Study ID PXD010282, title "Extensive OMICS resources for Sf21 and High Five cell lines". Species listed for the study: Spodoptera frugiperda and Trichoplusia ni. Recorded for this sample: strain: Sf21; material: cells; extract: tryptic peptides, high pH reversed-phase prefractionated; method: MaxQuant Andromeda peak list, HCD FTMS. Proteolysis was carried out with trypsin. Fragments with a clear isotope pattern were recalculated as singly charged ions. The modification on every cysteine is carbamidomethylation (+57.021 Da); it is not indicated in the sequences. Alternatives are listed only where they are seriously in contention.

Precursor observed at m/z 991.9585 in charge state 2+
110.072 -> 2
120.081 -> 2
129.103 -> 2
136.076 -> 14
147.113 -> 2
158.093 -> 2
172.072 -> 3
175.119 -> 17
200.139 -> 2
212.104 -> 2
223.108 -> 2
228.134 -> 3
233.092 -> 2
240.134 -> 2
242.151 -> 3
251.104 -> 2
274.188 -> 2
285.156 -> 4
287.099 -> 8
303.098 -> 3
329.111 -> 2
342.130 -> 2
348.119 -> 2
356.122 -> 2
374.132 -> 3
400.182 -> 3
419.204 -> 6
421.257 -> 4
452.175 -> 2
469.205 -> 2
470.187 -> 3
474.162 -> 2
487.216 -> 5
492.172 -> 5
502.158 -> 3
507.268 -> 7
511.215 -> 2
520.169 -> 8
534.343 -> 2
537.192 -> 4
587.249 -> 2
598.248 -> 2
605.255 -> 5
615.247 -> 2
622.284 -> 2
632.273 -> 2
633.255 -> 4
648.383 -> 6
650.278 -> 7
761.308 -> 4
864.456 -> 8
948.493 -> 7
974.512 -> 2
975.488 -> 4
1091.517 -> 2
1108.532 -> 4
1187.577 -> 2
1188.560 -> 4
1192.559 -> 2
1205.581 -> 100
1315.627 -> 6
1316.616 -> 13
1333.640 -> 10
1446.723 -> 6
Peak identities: 120.08 is imm(F), 136.08 is imm(Y), 158.09 is y1-NH3, 172.07 is int(GN), 175.12 is y1, 200.14 is int(NL-CO), 223.11 is a2, 228.13 is int(NL), 233.09 is b2-H2O, 242.15 is int(LQ), 251.10 is b2, 274.19 is y2, 285.16 is int(GNL), 287.10 is int(DGN), 342.13 is int(PDE), 348.12 is b3-H2O, 374.13 is int(SDGN), 400.18 is int(DGNL), 421.26 is y3, 470.19 is int(QPDE), 520.17 is b5-NH3, 534.34 is y4, 537.19 is b5, 622.28 is a6, 632.27 is b6-H2O, 633.26 is b6-NH3, 648.38 is y5, 650.28 is b6, 761.31 is b7-NH3, 864.46 is y7, 975.49 is y8-H2O, 1108.53 is y9, 1187.58 is y10-H2O, 1188.56 is y10-NH3, 1205.58 is y10, 1315.63 is y11-H2O, 1316.62 is y11-NH3, 1333.64 is y11, 1446.72 is y12
Peptide matches:
* YSDGNLQPDESENLFVR [99%]
Precursor error: +0.4 ppm
Share of listed intensity explained: 78%
Bonds covered: 11 of 16
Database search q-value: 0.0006
Precursor neutral mass: 1981.902 Da